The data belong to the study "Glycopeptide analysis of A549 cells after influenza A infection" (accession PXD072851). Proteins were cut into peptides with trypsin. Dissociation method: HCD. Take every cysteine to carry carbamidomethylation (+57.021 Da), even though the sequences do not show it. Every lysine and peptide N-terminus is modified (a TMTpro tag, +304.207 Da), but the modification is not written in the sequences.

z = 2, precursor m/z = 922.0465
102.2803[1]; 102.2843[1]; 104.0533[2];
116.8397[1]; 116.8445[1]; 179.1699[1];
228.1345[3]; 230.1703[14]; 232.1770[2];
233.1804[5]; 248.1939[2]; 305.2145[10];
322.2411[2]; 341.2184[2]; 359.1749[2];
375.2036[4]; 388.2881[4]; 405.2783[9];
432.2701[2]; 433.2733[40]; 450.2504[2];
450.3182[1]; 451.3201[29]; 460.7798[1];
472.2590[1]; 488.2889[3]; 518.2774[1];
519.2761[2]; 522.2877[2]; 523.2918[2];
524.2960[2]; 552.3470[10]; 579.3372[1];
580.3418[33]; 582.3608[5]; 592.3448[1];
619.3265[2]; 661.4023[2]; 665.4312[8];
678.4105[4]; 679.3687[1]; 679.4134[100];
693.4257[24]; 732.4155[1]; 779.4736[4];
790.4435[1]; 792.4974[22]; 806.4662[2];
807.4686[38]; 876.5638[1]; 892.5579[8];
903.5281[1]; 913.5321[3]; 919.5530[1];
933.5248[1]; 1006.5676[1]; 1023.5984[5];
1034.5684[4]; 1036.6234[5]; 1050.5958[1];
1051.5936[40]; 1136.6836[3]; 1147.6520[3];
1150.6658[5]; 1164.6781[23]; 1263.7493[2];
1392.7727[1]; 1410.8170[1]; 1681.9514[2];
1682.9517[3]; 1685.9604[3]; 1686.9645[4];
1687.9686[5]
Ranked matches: {"QFINLMLPMK": "very strong"}
PTMs: only the fixed ones
Elemental formula: C73[13C]14H145N15[15N]4O19S2
Theoretical neutral mass: 1842.0757 Da
Explained intensity: 83%
Bond coverage: 8 of 9
Taxon: Homo sapiens
Measured neutral mass: 1842.078 Da
Order taken from the database: L5-M6
Ion assignments: 104.0533 is immonium M, 228.1345 is int IN, 305.2145 is cleaved tag, 341.2184 is int INL, 359.1749 is int NLM, 375.2036 is int FIN, 405.2783 is a1, 433.2733 is b1, 451.3201 is y1, 472.2590 is int INLM, 488.2889 is int FINL, 552.3470 is a2, 580.3418 is b2, 582.3608 is y2, 661.4023 is y3-H2O, 665.4312 is a3, 679.4134 is y3, 693.4257 is b3, 779.4736 is a4, 790.4435 is b4-NH3, 792.4974 is y4, 807.4686 is b4, 903.5281 is b5-NH3, 913.5321 is precursor-NH3++, 1023.5984 is a6, 1034.5684 is b6-NH3, 1036.6234 is y6, 1051.5936 is b6, 1136.6836 is a7, 1147.6520 is b7-NH3, 1150.6658 is y7, 1164.6781 is b7, 1263.7493 is y8, 1392.7727 is b9, 1410.8170 is y9